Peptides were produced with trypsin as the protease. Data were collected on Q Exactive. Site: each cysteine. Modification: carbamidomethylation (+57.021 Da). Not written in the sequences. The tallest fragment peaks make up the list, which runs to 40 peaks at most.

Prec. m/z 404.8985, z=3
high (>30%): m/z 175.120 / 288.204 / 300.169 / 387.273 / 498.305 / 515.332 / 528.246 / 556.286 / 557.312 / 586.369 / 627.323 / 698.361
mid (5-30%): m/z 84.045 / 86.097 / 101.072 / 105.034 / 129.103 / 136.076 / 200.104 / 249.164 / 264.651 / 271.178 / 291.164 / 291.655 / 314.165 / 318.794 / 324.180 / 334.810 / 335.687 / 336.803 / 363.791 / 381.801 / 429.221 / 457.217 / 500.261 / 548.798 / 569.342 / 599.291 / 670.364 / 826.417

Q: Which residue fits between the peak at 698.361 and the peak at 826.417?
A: The gap amounts to 128.056; the matching residue is glutamine (Q) at residue mass 128.059.

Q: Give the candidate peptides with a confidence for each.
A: VGRNEAAQVIR, probability 99%

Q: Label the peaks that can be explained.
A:
imm. E-H2O: 84.045
imm. L/I: 86.097
imm. Q: 101.072
a2: 129.103
y1: 175.120
AQ internal: 200.104
y2-NH3: 271.178
y2: 288.204
b6++: 314.165
y3: 387.273
GRNE internal: 457.217
y4-NH3: 498.305
y4: 515.332
y10-NH3++: 548.798
b5: 556.286
y10++: 557.312
y5-NH3: 569.342
y5: 586.369
b6: 627.323
a7: 670.364
b7: 698.361
b8: 826.417

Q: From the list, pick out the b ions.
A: b5, b6, b7 and b8.

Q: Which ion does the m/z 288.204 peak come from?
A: m/z 288.204 is y2: the last 2 residues (IR), charge 1+.

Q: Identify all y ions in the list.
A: y1, y2, y3, y4, y5 and y10.

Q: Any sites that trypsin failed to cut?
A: 1 skipped, after R3.